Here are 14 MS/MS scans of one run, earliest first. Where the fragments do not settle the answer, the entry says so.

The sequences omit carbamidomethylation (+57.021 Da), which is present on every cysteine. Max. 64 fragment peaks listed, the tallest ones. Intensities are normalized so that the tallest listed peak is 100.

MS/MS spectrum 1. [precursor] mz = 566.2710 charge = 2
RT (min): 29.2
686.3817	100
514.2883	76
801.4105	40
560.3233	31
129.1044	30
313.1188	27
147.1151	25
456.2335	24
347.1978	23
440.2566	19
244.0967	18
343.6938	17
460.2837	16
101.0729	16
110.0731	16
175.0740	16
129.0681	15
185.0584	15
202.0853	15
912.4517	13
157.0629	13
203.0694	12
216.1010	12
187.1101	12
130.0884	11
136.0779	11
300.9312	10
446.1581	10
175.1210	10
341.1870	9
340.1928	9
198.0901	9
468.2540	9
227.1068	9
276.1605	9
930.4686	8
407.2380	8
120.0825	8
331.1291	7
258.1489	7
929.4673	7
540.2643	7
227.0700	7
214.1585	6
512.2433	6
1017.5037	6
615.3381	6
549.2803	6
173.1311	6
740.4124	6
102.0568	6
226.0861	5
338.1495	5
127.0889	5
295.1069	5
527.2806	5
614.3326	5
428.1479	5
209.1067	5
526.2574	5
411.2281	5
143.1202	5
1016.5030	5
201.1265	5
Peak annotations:
| m/z | ion |
|---|---|
| 147.1151 | y1 |
| 276.1605 | y2 |
| 347.1978 | y3 |
| 460.2837 | y4 |
| 686.3817 | y6 |
| 343.6938 | y6^2+ |
| 801.4105 | y7 |
| 929.4673 | y8 |
| 1016.5030 | y9 |
| 203.0694 | b2 |
| 331.1291 | b3 |
| 446.1581 | b4 |
| 129.1044 | y1-H2O |
| 130.0884 | y1-NH3 |
| 258.1489 | y2-H2O |
| 912.4517 | y8-NH3 |
| 456.2335 | y8-H2O^2+ |
| 185.0584 | b2-H2O |
| 313.1188 | b3-H2O |
| 428.1479 | b4-H2O |
| 175.0740 | a2 |
| 198.0901 | internal SQ-H2O |
| 216.1010 | internal SQ |
| 227.1068 | internal PE |
| 244.0967 | internal QD |
| 340.1928 | internal PEL |
| 411.2281 | internal PELA |
| 101.0729 | Q immonium |
| 102.0568 | E immonium |
| 930.4686 | y8 13C |
ID: N[Deamidated]SQDPELAEK - very high, 98%
Monoisotopic mass: 1130.5091 Da | Share of listed intensity explained: 58% | Species: Carnobacterium divergens

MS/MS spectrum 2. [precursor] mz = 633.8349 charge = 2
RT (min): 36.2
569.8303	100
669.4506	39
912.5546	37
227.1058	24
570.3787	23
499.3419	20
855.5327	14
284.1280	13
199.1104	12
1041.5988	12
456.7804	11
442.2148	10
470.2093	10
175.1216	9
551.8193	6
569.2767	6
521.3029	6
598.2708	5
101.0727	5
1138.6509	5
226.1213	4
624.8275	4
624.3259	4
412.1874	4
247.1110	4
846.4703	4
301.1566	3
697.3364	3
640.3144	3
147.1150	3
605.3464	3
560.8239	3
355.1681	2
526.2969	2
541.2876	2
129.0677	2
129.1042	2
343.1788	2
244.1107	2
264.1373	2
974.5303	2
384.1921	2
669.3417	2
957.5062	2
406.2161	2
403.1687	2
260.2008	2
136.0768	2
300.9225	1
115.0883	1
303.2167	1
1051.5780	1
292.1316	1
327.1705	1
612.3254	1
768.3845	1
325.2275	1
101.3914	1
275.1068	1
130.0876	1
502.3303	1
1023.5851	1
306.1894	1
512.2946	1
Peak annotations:
| m/z | ion |
|---|---|
| 147.1150 | y1 |
| 260.2008 | y2 |
| 502.3303 | y4 |
| 846.4703 | y7 |
| 974.5303 | y8 |
| 292.1316 | b2 |
| 129.1042 | y1-H2O |
| 130.0876 | y1-NH3 |
| 957.5062 | y8-NH3 |
| 275.1068 | b2-NH3 |
| 403.1687 | b3-NH3 |
| 101.0727 | a1 |
| 264.1373 | a2 |
| 624.3259 | p-H2O^2+ |
| 136.0768 | Y immonium |
| 624.8275 | p-H2O^2+ 13C |
ID: QYQSQEELLK via the M+1 peak - moderate, 80%

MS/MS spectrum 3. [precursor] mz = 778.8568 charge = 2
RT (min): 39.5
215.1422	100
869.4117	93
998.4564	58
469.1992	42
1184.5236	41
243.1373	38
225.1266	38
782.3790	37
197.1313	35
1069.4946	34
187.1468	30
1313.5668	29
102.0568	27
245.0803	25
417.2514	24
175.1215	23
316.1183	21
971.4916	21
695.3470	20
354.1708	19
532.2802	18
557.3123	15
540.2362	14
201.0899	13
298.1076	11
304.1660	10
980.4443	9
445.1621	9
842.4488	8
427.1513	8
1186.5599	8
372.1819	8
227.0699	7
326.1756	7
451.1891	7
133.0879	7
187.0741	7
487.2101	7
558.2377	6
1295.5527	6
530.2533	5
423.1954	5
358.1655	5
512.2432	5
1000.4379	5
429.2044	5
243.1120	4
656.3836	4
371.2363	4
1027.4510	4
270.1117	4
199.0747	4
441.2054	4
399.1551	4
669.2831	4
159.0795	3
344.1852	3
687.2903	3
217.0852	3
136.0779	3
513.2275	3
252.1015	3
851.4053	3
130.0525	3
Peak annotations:
| m/z | ion |
|---|---|
| 175.1215 | y1 |
| 304.1660 | y2 |
| 417.2514 | y3 |
| 532.2802 | y4 |
| 695.3470 | y5 |
| 782.3790 | y6 |
| 869.4117 | y7 |
| 998.4564 | y8 |
| 1069.4946 | y9 |
| 1184.5236 | y10 |
| 1313.5668 | y11 |
| 243.1373 | b2 |
| 372.1819 | b3 |
| 487.2101 | b4 |
| 687.2903 | b6 |
| 851.4053 | y7-H2O |
| 980.4443 | y8-H2O |
| 1295.5527 | y11-H2O |
| 225.1266 | b2-H2O |
| 354.1708 | b3-H2O |
| 469.1992 | b4-H2O |
| 540.2362 | b5-H2O |
| 669.2831 | b6-H2O |
| 102.0568 | a1 |
| 215.1422 | a2 |
| 344.1852 | a3 |
| 159.0795 | internal DA-CO |
| 187.0741 | internal DA |
| 199.0747 | internal ES-H2O |
| 201.0899 | internal AE |
| 217.0852 | internal ES |
| 227.0699 | internal ED-H2O |
| 245.0803 | internal ED |
| 298.1076 | internal EDA-H2O |
| 316.1183 | internal EDA |
| 358.1655 | internal LED |
| 429.2044 | internal LEDA |
| 445.1621 | internal EDAE |
| 136.0779 | Y immonium |
ID: ELEDAESSYDLER via the M+1 peak - very high, 99%
Monoisotopic mass: 1554.6686 Da | Share of listed intensity explained: 80% | Species: Carnobacterium divergens

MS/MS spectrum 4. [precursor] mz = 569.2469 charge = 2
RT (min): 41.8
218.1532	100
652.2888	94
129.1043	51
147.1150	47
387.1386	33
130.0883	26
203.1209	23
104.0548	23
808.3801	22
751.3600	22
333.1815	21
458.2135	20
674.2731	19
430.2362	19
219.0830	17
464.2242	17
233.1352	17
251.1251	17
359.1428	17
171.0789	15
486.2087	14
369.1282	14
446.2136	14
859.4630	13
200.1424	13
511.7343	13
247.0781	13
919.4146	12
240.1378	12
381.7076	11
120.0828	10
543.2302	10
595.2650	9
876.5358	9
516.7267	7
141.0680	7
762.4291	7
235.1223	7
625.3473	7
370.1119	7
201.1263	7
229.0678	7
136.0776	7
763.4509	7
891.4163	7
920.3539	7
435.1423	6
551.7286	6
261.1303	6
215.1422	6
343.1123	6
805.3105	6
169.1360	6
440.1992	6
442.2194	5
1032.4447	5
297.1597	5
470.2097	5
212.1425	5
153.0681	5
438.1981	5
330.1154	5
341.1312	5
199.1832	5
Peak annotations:
| m/z | ion |
|---|---|
| 147.1150 | y1 |
| 218.1532 | y2 |
| 333.1815 | y3 |
| 464.2242 | y4 |
| 595.2650 | y5 |
| 652.2888 | y6 |
| 751.3600 | y7 |
| 808.3801 | y8 |
| 891.4163 | y9 |
| 446.2136 | y9^2+ |
| 511.7343 | y10^2+ |
| 247.0781 | b2 |
| 330.1154 | b3 |
| 387.1386 | b4 |
| 486.2087 | b5 |
| 543.2302 | b6 |
| 674.2731 | b7 |
| 805.3105 | b8 |
| 129.1043 | y1-H2O |
| 130.0883 | y1-NH3 |
| 200.1424 | y2-H2O |
| 201.1263 | y2-NH3 |
| 229.0678 | b2-H2O |
| 369.1282 | b4-H2O |
| 219.0830 | a2 |
| 359.1428 | a4 |
| 458.2135 | a5 |
| 141.0680 | internal T[Dehydrated]G |
| 240.1378 | internal T[Dehydrated]GV |
| 297.1597 | internal T[Dehydrated]GVG |
| 435.1423 | internal GMMD |
| 104.0548 | M immonium |
ID: DMT[Dehydrated]GVGMMDAK - high, 90%
Monoisotopic mass: 1136.4664 Da | Share of listed intensity explained: 71%

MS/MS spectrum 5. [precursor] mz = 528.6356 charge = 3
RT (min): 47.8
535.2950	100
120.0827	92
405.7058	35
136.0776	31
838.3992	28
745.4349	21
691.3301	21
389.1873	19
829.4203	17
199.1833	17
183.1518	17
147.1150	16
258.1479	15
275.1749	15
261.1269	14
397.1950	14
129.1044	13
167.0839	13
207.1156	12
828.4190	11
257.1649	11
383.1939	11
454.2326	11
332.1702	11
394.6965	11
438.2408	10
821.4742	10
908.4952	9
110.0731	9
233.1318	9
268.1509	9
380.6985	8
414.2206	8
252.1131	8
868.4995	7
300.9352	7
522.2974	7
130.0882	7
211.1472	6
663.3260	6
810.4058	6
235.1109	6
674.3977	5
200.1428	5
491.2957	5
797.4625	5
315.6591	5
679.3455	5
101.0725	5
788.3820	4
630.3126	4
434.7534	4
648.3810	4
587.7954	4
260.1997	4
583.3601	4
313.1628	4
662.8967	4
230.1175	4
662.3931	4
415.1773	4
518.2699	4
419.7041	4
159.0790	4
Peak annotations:
| m/z | ion |
|---|---|
| 147.1150 | y1 |
| 260.1997 | y2 |
| 797.4625 | y7 |
| 868.4995 | y8 |
| 434.7534 | y8^2+ |
| 491.2957 | y9^2+ |
| 583.3601 | y11^2+ |
| 662.3931 | y13^2+ |
| 129.1044 | y1-H2O |
| 130.0882 | y1-NH3 |
| 101.0725 | a1 |
| 522.2974 | p-H2O^3+ |
| 110.0731 | H immonium |
| 662.8967 | y13^2+ 13C |
ID: QMSAALIAHDATIIK via the M+1 peak - high, 90%
Monoisotopic mass: 1581.8549 Da | Share of listed intensity explained: 12% | Species: Carnobacterium divergens

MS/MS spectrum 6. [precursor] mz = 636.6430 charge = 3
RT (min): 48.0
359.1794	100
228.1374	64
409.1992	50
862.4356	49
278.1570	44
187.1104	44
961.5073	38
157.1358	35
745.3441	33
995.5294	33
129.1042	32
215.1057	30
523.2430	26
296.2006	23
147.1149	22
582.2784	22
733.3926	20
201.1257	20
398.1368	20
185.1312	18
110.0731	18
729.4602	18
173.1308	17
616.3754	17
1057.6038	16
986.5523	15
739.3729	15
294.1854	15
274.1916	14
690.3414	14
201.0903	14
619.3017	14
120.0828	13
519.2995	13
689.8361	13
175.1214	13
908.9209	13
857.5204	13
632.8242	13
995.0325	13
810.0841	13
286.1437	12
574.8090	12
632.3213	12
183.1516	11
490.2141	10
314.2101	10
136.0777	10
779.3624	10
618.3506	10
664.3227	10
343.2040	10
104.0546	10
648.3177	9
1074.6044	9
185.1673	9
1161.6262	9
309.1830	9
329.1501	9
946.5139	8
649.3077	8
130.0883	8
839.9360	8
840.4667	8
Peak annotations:
| m/z | ion |
|---|---|
| 175.1214 | y1 |
| 648.3177 | y5 |
| 779.3624 | y6 |
| 582.2784 | y10^2+ |
| 185.1312 | b2 |
| 157.1358 | a2 |
| 104.0546 | M immonium |
| 120.0828 | F immonium |
ID: AIADMKDGEVVMFENT[Dehydrated]R - very low, 20%; alternatively AIADMKDGEVVMFE[Dehydrated]NTR - very low, 10%
These differ only in where the modification sits.

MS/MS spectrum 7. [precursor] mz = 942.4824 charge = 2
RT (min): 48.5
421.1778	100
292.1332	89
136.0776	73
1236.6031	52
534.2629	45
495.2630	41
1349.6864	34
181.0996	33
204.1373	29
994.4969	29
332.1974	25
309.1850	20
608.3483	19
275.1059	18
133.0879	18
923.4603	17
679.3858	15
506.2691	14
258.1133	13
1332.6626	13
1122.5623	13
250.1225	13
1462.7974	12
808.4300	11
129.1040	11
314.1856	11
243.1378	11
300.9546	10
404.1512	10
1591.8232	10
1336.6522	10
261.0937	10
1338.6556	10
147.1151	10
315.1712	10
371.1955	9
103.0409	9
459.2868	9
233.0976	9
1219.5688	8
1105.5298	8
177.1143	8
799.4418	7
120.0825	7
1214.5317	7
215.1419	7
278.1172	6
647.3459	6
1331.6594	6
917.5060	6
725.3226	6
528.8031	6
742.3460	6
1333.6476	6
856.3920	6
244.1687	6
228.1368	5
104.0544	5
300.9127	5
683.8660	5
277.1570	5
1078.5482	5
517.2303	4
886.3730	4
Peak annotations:
| m/z | ion |
|---|---|
| 147.1151 | y1 |
| 204.1373 | y2 |
| 332.1974 | y3 |
| 495.2630 | y4 |
| 608.3483 | y5 |
| 679.3858 | y6 |
| 808.4300 | y7 |
| 923.4603 | y8 |
| 994.4969 | y9 |
| 1122.5623 | y10 |
| 1236.6031 | y11 |
| 1349.6864 | y12 |
| 1591.8232 | y14 |
| 292.1332 | b2 |
| 421.1778 | b3 |
| 534.2629 | b4 |
| 647.3459 | b5 |
| 129.1040 | y1-H2O |
| 314.1856 | y3-H2O |
| 315.1712 | y3-NH3 |
| 1105.5298 | y10-NH3 |
| 1219.5688 | y11-NH3 |
| 1332.6626 | y12-NH3 |
| 275.1059 | b2-NH3 |
| 404.1512 | b3-NH3 |
| 506.2691 | a4 |
| 215.1419 | internal EI-CO |
| 228.1368 | internal IN |
| 243.1378 | internal EI |
| 258.1133 | internal QE |
| 277.1570 | internal LY |
| 371.1955 | internal QEI |
| 136.0776 | Y immonium |
ID: YQEIINQADEALYQGK via the M+1 peak - very high, 99%
Monoisotopic mass: 1881.9109 Da | Share of listed intensity explained: 74% | Species: Carnobacterium divergens

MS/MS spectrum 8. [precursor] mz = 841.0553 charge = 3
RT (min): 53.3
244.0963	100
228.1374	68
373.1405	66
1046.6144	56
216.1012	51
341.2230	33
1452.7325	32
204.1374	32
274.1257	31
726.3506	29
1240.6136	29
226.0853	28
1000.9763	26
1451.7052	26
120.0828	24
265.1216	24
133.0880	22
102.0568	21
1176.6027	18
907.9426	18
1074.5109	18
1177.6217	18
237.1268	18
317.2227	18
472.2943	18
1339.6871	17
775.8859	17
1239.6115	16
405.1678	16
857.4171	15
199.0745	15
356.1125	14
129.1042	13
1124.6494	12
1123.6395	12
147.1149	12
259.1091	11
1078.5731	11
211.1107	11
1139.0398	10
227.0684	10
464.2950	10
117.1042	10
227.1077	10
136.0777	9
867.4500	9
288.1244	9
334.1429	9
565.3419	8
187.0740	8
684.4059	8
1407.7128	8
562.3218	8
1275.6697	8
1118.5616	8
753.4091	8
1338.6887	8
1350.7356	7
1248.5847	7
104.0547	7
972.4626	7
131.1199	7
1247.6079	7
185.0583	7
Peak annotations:
| m/z | ion |
|---|---|
| 147.1149 | y1 |
| 204.1374 | y2 |
| 317.2227 | y3 |
| 464.2950 | y4 |
| 565.3419 | y5 |
| 753.4091 | y7 |
| 867.4500 | y8 |
| 1118.5616 | y10 |
| 1247.6079 | y11 |
| 1451.7052 | y13 |
| 726.3506 | y13^2+ |
| 775.8859 | y14^2+ |
| 857.4171 | y15^2+ |
| 907.9426 | y16^2+ |
| 972.4626 | y17^2+ |
| 1000.9763 | y18^2+ |
| 1074.5109 | y19^2+ |
| 1139.0398 | y20^2+ |
| 244.0963 | b2 |
| 373.1405 | b3 |
| 129.1042 | y1-H2O |
| 226.0853 | b2-H2O |
| 227.0684 | b2-NH3 |
| 356.1125 | b3-NH3 |
| 216.1012 | a2 |
| 187.0740 | internal GE |
| 237.1268 | internal TY-CO |
| 265.1216 | internal TY |
| 288.1244 | internal GET |
| 334.1429 | internal EFG |
| 102.0568 | E immonium |
| 104.0547 | M immonium |
| 120.0828 | F immonium |
| 136.0777 | Y immonium |
ID: NEEFGETYVGFENHNGMTFLGK via the M+1 peak - very high, 99%
Monoisotopic mass: 2519.1063 Da | Share of listed intensity explained: 56% | Species: Carnobacterium divergens

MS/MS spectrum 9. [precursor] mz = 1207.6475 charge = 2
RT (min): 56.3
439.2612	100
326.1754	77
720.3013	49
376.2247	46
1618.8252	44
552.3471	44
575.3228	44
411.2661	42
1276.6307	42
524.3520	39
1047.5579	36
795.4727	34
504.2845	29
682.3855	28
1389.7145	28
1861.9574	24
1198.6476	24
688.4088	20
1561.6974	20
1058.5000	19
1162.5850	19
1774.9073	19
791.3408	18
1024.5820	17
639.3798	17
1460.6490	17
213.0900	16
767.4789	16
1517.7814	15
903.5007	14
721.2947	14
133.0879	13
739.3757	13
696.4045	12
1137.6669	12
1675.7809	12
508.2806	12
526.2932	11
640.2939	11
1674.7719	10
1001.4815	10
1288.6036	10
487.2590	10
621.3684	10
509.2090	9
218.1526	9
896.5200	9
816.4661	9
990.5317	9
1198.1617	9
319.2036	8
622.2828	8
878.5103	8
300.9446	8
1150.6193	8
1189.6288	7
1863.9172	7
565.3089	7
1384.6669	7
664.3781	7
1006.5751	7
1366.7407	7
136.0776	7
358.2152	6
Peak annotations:
| m/z | ion |
|---|---|
| 218.1526 | y2 |
| 319.2036 | y3 |
| 376.2247 | y4 |
| 504.2845 | y5 |
| 575.3228 | y6 |
| 688.4088 | y7 |
| 816.4661 | y8 |
| 903.5007 | y9 |
| 990.5317 | y10 |
| 1047.5579 | y11 |
| 1162.5850 | y12 |
| 1276.6307 | y13 |
| 1389.7145 | y14 |
| 1517.7814 | y15 |
| 1618.8252 | y16 |
| 1774.9073 | y18 |
| 1861.9574 | y19 |
| 326.1754 | b3 |
| 439.2612 | b4 |
| 552.3471 | b5 |
| 639.3798 | b6 |
| 696.4045 | b7 |
| 795.4727 | b8 |
| 896.5200 | b9 |
| 1024.5820 | b10 |
| 1137.6669 | b11 |
| 1366.7407 | b13 |
| 358.2152 | y4-H2O |
| 487.2590 | y5-NH3 |
| 621.3684 | b6-H2O |
| 878.5103 | b9-H2O |
| 1006.5751 | b10-H2O |
| 411.2661 | a4 |
| 524.3520 | a5 |
| 767.4789 | a8 |
| 213.0900 | internal PD |
| 526.2932 | internal PDLIS |
ID: LPDLISGVTQLNDGSSQLAQGTAK via the M+1 peak - very high, 99%
Monoisotopic mass: 2412.2496 Da | Share of listed intensity explained: 71% | Species: Carnobacterium divergens

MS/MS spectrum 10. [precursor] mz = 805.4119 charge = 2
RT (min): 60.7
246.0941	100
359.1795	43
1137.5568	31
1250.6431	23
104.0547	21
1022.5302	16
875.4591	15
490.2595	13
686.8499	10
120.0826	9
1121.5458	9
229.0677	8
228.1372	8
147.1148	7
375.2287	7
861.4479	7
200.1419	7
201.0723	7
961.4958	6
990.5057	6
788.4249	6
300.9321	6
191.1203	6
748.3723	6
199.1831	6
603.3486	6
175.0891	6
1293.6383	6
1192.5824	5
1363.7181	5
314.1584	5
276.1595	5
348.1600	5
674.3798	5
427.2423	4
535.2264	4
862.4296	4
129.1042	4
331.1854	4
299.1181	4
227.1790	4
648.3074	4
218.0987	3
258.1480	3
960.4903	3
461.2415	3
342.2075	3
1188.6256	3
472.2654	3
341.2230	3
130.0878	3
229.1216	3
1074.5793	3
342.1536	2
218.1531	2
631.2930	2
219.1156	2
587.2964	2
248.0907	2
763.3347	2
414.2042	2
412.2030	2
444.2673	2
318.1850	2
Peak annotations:
| m/z | ion |
|---|---|
| 147.1148 | y1 |
| 276.1595 | y2 |
| 375.2287 | y3 |
| 490.2595 | y4 |
| 603.3486 | y5 |
| 674.3798 | y6 |
| 788.4249 | y7 |
| 875.4591 | y8 |
| 1022.5302 | y9 |
| 1137.5568 | y10 |
| 1250.6431 | y11 |
| 1363.7181 | y12 |
| 246.0941 | b2 |
| 359.1795 | b3 |
| 472.2654 | b4 |
| 587.2964 | b5 |
| 129.1042 | y1-H2O |
| 130.0878 | y1-NH3 |
| 258.1480 | y2-H2O |
| 229.0677 | b2-NH3 |
| 342.1536 | b3-NH3 |
| 218.0987 | a2 |
| 331.1854 | a3 |
| 444.2673 | a4 |
| 199.1831 | internal IL-CO |
| 200.1419 | internal NI-CO |
| 227.1790 | internal IL |
| 228.1372 | internal NI |
| 229.1216 | internal LD |
| 341.2230 | internal NIL |
| 342.2075 | internal ILD |
| 414.2042 | internal NALD |
| 104.0547 | M immonium |
| 120.0826 | F immonium |
ID: MNILDFSNALDVEK via the M+1 peak - very high, 99%
Monoisotopic mass: 1607.7865 Da | Share of listed intensity explained: 74% | Species: Carnobacterium divergens

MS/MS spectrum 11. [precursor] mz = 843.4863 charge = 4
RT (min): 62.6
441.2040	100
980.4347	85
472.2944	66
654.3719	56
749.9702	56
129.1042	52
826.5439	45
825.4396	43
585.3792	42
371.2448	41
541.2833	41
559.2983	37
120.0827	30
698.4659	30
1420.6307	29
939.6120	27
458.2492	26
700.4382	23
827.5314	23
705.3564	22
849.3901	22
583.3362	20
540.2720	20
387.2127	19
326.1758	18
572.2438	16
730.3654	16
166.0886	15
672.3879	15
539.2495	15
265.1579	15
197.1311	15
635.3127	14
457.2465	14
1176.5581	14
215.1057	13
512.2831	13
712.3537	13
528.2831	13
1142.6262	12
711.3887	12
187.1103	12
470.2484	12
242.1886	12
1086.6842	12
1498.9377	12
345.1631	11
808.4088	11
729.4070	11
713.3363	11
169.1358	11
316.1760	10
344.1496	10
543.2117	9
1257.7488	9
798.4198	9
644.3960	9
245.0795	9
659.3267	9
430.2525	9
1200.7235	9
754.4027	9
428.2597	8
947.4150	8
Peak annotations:
| m/z | ion |
|---|---|
| 371.2448 | y3 |
| 472.2944 | y4 |
| 585.3792 | y5 |
| 698.4659 | y6 |
| 939.6120 | y8 |
| 1086.6842 | y9 |
| 1200.7235 | y10 |
| 242.1886 | b2 |
| 700.4382 | b12^2+ |
| 1498.9377 | b13 |
| 749.9702 | b13^2+ |
| 543.2117 | internal PSEDN |
| 120.0827 | F immonium |
ID: IKFTSPVRPFILVPSEDNQNFIQLITPVR via the M+2 peak - low, 40%; alternatively IKFTSPVRPFILVPSEDN[Deamidated]QNFIQLITPVR via the M+1 peak - low, 40%; alternatively IKFTSPVRPFILVPSEDNQ[Deamidated]NFIQLITPVR via the M+1 peak - very low, 10%
A deamidated peptide is hard to tell from a heavier isotope of the unmodified one.

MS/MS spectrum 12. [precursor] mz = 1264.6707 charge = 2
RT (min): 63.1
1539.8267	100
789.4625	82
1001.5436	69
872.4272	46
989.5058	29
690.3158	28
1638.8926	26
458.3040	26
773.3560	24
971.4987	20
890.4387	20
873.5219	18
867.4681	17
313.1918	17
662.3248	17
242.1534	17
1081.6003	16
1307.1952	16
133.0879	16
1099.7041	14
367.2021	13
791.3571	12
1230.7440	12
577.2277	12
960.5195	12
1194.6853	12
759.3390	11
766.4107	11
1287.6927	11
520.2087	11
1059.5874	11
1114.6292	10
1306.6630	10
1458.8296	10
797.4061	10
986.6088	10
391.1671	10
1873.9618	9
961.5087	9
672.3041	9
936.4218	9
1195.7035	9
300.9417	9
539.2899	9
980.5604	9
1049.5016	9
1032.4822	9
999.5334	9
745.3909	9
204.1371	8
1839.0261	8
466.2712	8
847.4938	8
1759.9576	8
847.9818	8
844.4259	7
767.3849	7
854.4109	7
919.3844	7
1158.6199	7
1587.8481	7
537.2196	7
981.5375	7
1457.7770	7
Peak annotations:
| m/z | ion |
|---|---|
| 458.3040 | y4 |
| 789.4625 | y7 |
| 1001.5436 | y9 |
| 1114.6292 | y10 |
| 1539.8267 | y14 |
| 1638.8926 | y15 |
| 1839.0261 | y17 |
| 391.1671 | b4 |
| 520.2087 | b5 |
| 577.2277 | b6 |
| 690.3158 | b7 |
| 890.4387 | b9 |
| 989.5058 | b10 |
| 672.3041 | b7-H2O |
| 773.3560 | b8-H2O |
| 872.4272 | b9-H2O |
| 971.4987 | b10-H2O |
| 662.3248 | a7 |
| 961.5087 | a10 |
| 313.1918 | internal QAI |
| 539.2899 | internal PEQAI |
ID: N[Deamidated]AGFEGITVVPEQAIPDPSFPTIK - high, 90%
Monoisotopic mass: 2527.2846 Da | Share of listed intensity explained: 57%

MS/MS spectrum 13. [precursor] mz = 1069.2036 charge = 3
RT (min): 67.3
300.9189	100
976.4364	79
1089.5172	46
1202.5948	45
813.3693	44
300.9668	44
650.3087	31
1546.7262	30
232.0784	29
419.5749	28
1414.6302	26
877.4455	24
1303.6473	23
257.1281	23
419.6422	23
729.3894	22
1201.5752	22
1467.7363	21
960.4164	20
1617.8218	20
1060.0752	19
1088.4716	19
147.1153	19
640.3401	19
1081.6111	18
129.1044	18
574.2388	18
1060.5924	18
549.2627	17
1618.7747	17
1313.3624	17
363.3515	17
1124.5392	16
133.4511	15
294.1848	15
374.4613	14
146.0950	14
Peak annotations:
| m/z | ion |
|---|---|
| 147.1153 | y1 |
| 549.2627 | y5 |
| 650.3087 | y6 |
| 813.3693 | y7 |
| 976.4364 | y8 |
| 1089.5172 | y9 |
| 1202.5948 | y10 |
| 1303.6473 | y11 |
| 1546.7262 | y14 |
| 129.1044 | y1-H2O |
ID: AAM[Oxidation]NADTDGLAGIQQLAGDATLLYYTSDEAK via the M+2 peak - moderate, 80%; alternatively AAM[Oxidation]N[Deamidated]ADTDGLAGIQQLAGDATLLYYTSDEAK via the M+1 peak - very low, 5%
A deamidated peptide is hard to tell from a heavier isotope of the unmodified one.
Species: Carnobacterium divergens

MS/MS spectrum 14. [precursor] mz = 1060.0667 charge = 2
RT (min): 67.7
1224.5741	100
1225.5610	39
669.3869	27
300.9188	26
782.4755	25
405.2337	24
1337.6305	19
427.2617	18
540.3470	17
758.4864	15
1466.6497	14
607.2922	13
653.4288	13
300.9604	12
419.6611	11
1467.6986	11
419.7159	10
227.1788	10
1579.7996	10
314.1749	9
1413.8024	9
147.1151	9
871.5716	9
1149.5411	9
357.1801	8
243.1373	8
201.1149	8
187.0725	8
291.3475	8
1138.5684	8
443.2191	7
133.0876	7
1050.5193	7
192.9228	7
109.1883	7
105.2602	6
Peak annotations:
| m/z | ion |
|---|---|
| 405.2337 | y3 |
| 607.2922 | y5 |
| 1224.5741 | y10 |
| 1579.7996 | y13 |
| 227.1788 | b2 |
| 540.3470 | b5 |
| 653.4288 | b6 |
| 782.4755 | b7 |
| 243.1373 | internal LE |
| 314.1749 | internal LEA |
| 427.2617 | internal LLEA |
| 443.2191 | internal EALE |
ID: LLLEALEIPYEIDSN[Deamidated]MVR - high, 90%
Monoisotopic mass: 2118.0919 Da | Share of listed intensity explained: 47% | Species: Carnobacterium divergens

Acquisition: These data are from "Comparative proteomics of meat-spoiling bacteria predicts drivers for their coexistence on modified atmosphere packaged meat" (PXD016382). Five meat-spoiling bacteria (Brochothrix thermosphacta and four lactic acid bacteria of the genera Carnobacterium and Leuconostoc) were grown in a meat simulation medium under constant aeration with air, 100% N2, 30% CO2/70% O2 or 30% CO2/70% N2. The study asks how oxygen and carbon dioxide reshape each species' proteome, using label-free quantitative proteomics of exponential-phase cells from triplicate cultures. The sample: material: bacterial cells; medium: meat simulation medium; time: exponential growth phase. The digestion used trypsin. Fragmentation by HCD; spectra measured on Q Exactive HF-X.